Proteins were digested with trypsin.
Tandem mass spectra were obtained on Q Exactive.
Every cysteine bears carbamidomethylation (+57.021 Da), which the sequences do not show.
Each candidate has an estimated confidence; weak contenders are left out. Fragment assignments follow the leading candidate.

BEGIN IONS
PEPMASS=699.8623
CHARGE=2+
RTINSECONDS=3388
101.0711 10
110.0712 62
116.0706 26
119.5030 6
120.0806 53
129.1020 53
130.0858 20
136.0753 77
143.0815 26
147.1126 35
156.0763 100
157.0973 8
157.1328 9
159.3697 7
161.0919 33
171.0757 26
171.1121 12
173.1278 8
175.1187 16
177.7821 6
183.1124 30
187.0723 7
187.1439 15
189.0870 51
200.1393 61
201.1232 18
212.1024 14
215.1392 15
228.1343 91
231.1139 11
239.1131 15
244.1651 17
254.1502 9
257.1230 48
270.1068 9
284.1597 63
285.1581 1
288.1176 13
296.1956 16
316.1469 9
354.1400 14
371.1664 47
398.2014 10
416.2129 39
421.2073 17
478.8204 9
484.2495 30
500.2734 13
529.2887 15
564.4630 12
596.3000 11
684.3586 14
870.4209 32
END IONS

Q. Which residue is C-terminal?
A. Histidine, i.e. H.

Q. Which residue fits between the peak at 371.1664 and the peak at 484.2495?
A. Delta = 113.0831; match: leucine or isoleucine (L/I) (residue mass 113.0841).

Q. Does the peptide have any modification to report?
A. No modification to report.

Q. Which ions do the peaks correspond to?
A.
ion	m/z
y1 +H	156.08
y2 +T	257.12
y3 +N	371.17
y4 +I	484.25
y6 +TV	684.36
y8 +AD	870.42
b2 +ST	189.09
b4 +LN	416.21
y2-H2O	239.11
y3-NH3	354.14
b2-H2O	171.08
b3-H2O	284.16
b4-H2O	398.20
a2	161.09
TV-CO internal	173.13
TV-H2O internal	183.11
AD internal	187.07
TL-CO internal	187.14
LN-CO internal	200.14
TV internal	201.12
TL internal	215.14
LN internal	228.13
ADT-H2O internal	270.11
ADT internal	288.12
DTV internal	316.15
imm(H)	110.07

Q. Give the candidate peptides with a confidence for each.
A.
* STLNIADTVINTH | 0.99

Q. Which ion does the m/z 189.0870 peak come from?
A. Ion: b2. m/z: 189.0870. Corresponds to the first 2 residues (ST), charge 1+.

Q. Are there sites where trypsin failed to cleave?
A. It has none.

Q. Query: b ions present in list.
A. b2 and b4.